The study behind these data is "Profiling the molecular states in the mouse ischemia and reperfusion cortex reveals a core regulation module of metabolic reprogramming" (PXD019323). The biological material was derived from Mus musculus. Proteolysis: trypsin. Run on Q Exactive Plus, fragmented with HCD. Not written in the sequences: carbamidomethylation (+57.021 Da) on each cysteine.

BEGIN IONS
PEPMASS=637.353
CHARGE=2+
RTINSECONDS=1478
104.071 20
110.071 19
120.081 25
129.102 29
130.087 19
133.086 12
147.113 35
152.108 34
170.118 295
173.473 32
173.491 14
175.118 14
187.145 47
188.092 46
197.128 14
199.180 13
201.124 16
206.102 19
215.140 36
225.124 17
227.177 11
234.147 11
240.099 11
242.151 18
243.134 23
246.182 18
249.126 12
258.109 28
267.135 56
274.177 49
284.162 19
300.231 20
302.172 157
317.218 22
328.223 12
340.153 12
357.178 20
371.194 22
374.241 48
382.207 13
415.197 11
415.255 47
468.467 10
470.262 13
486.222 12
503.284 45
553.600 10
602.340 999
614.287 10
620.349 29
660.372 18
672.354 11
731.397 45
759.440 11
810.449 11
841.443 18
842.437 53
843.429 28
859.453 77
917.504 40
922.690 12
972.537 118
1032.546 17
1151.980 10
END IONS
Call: SK(hib)LQEVEGAVK
Conf.: 90%
Mods: hydroxyisobutyrylation on K2
Molecular formula: C55H96N14O20
Backbone bonds with an ion: 9 of 10
Protein: Myosin-11 (Myh11, O08638)
Position in protein: 1799-1809
Protein's organism: Mus musculus
Observed mass: 1272.691 Da
Annotated peaks: 147.113 y1, 246.182 y2, 317.218 y3, 374.241 y4, 503.284 y5, 731.397 y7, 859.453 y8, 972.537 y9, 302.172 b2, 415.255 b3, 672.354 b5, 129.102 y1-H2O, 130.087 y1-NH3, 841.443 y8-H2O, 842.437 y8-NH3, 284.162 b2-H2O, 274.177 a2, 240.099 QE-H2O internal, 242.151 LQ internal, 258.109 QE internal, 300.231 K(hib)L-CO internal, 328.223 K(hib)L internal, 357.178 QEV internal, 371.194 LQE internal, 470.262 LQEV internal, 486.222 QEVE internal